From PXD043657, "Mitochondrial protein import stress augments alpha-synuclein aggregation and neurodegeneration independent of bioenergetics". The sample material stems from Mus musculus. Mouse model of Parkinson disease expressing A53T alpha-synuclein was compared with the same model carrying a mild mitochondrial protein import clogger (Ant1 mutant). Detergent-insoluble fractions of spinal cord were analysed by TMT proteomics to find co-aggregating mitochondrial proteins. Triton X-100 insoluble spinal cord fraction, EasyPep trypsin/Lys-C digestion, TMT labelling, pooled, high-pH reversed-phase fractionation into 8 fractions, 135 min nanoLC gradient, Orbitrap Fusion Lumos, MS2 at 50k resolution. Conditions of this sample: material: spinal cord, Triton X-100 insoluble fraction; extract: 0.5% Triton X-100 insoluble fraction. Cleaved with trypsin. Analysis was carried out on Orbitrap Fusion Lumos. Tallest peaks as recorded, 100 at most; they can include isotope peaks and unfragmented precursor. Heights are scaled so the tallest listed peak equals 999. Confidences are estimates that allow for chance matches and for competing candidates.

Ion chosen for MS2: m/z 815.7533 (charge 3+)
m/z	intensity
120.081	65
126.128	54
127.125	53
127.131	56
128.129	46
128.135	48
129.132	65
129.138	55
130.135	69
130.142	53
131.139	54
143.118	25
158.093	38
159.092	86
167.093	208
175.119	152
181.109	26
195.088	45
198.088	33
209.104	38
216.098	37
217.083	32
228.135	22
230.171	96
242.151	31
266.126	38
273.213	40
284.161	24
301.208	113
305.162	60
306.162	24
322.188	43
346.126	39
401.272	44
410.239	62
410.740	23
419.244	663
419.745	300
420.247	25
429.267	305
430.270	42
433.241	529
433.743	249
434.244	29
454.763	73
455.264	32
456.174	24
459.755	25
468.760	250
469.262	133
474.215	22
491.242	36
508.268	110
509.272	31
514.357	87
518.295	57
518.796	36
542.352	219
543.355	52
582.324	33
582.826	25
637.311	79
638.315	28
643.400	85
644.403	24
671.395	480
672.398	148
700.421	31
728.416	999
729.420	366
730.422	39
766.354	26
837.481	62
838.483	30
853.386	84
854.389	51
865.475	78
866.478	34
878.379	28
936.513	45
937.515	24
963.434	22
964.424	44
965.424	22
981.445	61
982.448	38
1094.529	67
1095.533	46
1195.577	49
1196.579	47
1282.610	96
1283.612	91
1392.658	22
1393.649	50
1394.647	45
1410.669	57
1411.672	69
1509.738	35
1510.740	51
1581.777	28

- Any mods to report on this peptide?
  Yes, a TMT 6/10/11-plex tag on the N-terminus.

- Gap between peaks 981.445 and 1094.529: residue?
  The spacing comes out at 113.084. That corresponds to leucine or isoleucine (L/I), residue mass 113.084.

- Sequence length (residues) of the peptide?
  The peptide has 19 residues.

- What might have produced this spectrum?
  (tmt)-AQLEGHAVQSTLQSEEWFR (0.99)

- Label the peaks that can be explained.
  {"728.42": "b5", "433.24": "b6 2+", "671.40": "b4", "729.42": "b5 13C", "429.27": "b2", "468.76": "b7 2+", "433.74": "b6 2+ 13C", "542.35": "b3", "167.09": "GH-CO internal", "175.12": "y1", "672.40": "b4 13C", "469.26": "b7 2+ 13C", "301.21": "b1", "508.27": "y3", "1282.61": "y10", "230.17": "tag ion", "1283.61": "y10 13C", "514.36": "a3", "159.09": "Imm-W", "643.40": "a4", "853.39": "y6", "637.31": "y4", "865.48": "b6", "130.14": "reporter", "1411.67": "y11 13C", "1094.53": "y8", "120.08": "Imm-F", "129.13": "reporter", "837.48": "a6", "981.45": "y7", "305.16": "y2-NH3", "1410.67": "y11", "518.30": "b8 2+", "127.13": "reporter", "129.14": "reporter", "131.14": "reporter", "126.13": "reporter", "127.13": "reporter", "130.14": "reporter", "543.36": "b3 13C", "854.39": "y6 13C", "1510.74": "y12 13C", "1393.65": "y11-NH3", "1195.58": "y9", "128.14": "reporter", "1196.58": "y9 13C", "1095.53": "y8 13C", "128.13": "reporter", "195.09": "GH internal", "936.51": "b7", "1394.65": "y11-NH3 13C", "401.27": "a2", "964.42": "y7-NH3", "322.19": "y2", "430.27": "b2 13C", "273.21": "a1", "346.13": "SEE internal", "730.42": "b5 13C2", "158.09": "y1-NH3", "209.10": "HA internal", "266.13": "GHA internal", "982.45": "y7 13C", "216.10": "QS internal", "518.80": "b8 2+ 13C", "491.24": "y3-NH3", "1509.74": "y12", "866.48": "b6 13C", "582.32": "b9 2+", "198.09": "QS-H2O internal", "217.08": "SE internal", "509.27": "y3 13C", "700.42": "a5", "242.15": "QL internal", "838.48": "a6 13C", "434.24": "b6 2+ 13C2", "638.32": "y4 13C", "181.11": "HA-CO internal", "766.35": "y5", "582.83": "b9 2+ 13C", "459.76": "b7-H2O 2+", "937.52": "b7 13C", "306.16": "y2-NH3 13C", "644.40": "a4 13C", "1392.66": "y11-H2O", "963.43": "y7-H2O", "228.14": "VQ internal", "965.42": "y7-NH3 13C"}

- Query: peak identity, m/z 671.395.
  m/z 671.395 is assigned as b4, that is, the first 4 residues (AQLE), charge 1+.